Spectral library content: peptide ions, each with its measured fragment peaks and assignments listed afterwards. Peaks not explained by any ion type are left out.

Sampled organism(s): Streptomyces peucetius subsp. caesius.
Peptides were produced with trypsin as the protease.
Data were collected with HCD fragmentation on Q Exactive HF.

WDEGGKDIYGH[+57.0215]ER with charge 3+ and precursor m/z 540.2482
  159.092;999 Imm-W
  175.119;806 y1
  136.076;750 Imm-Y
  555.263;655 y4
  718.326;639 y5
  946.430;321 y7
  186.124;234 internal-GK
  831.409;212 y6
  158.093;200 y1-NH3
  304.162;184 y2
  498.239;144 y3
  771.292;118 b7-NH3
  249.625;116 y3(2+)
  359.669;112 y5(2+)
  595.298;103 y10(2+)+i
  594.793;99 y10(2+)
  659.308;97 y11(2+)
Reliability: highly likely